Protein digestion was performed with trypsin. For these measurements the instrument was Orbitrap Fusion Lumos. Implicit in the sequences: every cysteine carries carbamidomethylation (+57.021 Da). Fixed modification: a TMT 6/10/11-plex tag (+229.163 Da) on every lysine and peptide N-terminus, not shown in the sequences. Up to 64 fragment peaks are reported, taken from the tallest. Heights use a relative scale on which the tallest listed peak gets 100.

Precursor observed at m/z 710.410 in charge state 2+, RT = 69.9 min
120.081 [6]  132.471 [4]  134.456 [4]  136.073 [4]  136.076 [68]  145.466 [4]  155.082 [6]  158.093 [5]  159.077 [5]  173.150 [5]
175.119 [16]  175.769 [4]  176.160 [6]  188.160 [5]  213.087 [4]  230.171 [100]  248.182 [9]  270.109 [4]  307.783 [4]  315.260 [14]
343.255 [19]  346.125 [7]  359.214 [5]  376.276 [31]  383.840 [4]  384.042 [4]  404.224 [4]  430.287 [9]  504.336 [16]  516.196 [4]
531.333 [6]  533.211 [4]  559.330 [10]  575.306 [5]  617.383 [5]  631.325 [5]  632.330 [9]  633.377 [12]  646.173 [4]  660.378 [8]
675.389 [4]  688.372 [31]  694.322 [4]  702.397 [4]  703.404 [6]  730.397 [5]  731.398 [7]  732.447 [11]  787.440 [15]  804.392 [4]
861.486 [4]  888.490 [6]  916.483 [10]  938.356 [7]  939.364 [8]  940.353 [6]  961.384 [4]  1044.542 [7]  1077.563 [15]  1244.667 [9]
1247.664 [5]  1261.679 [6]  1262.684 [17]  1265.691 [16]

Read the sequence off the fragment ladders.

The precursor at m/z 710.410 with charge 2+ has a neutral mass of 1418.805 Da.

Stepping through the y ions from the C-terminus, beginning from water plus a proton (19.018):
y1 376.276: +357.258 = K(+229.16)
y2 504.336: +128.060 = Q
y3 633.377: +129.041 = E
y4 732.447: +99.070 = V
y5 861.486: +129.039 = E
y7 1077.563: +216.077 = a gap, perhaps D + T, or E + S
From: last y ion; to: whole peptide (MH+); difference: 342.25 = L/I with the terminal +229.16

b fragments, read from the N-terminus, starting with one proton (1.007):
b1 343.255: +342.248 = L/I with the terminal +229.16
b2 430.287: +87.032 = S
b3 559.330: +129.043 = E
b4 688.372: +129.042 = E
b5 787.440: +99.068 = V
b6 916.483: +129.043 = E
b7 1044.542: +128.059 = Q
How far from the last b ion to MH+ minus water? 357.26 = K(+229.16)

It matches LSEEVEQK, which is 1418.802 Da by calculation. Note that the steps do not separate L from I.

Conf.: 0.99
Matched peaks:
230.17 tag ion
315.26 a1
343.26 b1
346.13 internal SEE
376.28 y1
430.29 b2
504.34 y2
531.33 a3
559.33 b3
633.38 y3
660.38 a4
688.37 b4
732.45 y4
787.44 b5
861.49 y5
888.49 a6
916.48 b6
1044.54 b7
1077.56 y7